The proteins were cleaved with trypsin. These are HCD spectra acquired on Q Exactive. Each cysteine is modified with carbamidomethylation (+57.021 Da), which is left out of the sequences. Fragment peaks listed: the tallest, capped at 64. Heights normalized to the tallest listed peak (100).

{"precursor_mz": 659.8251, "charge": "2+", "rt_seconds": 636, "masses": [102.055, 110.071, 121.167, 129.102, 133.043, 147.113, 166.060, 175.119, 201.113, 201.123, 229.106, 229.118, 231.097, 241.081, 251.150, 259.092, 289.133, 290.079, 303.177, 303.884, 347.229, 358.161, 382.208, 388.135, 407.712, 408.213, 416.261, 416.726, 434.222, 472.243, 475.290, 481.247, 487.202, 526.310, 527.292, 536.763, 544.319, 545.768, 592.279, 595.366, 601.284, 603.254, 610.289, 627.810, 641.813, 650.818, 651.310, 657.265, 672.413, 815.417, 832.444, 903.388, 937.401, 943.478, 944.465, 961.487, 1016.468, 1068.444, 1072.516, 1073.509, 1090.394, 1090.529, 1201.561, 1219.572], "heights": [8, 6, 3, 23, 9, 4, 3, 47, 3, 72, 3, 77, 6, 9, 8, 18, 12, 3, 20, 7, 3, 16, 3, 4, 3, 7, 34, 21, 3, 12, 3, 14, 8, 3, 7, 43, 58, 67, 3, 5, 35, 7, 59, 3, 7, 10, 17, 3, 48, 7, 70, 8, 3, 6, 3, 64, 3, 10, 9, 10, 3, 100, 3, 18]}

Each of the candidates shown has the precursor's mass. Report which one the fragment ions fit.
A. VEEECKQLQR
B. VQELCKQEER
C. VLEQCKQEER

Answer: A
The b and y ion matches total 18 for A, 3 for B and 3 for C.

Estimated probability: 99%
Peak assignments: 102.055: E immonium, 133.043: C(cam) immonium, 175.119: y_1, 201.123: a_2, 229.118: b_2, 231.097: EE-CO internal, 241.081: EE-H2O internal, 259.092: EE internal, 289.133: CK internal, 290.079: EC internal, 303.177: y_2, 358.161: b_3, 388.135: EEE internal, 408.213: y_6-NH3^2+, 416.261: y_3, 416.726: y_6^2+, 472.243: y_7-H2O^2+, 481.247: y_7^2+, 487.202: b_4, 526.310: y_4-H2O, 527.292: y_4-NH3, 536.763: y_8-H2O^2+, 544.319: y_4, 545.768: y_8^2+, 601.284: y_9-H2O^2+, 610.289: y_9^2+, 650.818: precursor-H2O^2+, 651.310: precursor-NH3^2+, 672.413: y_5, 815.417: y_6-NH3, 832.444: y_6, 903.388: b_7, 943.478: y_7-H2O, 944.465: y_7-NH3, 961.487: y_7, 1016.468: b_8, 1072.516: y_8-H2O, 1073.509: y_8-NH3, 1090.529: y_8, 1201.561: y_9-H2O, 1219.572: y_9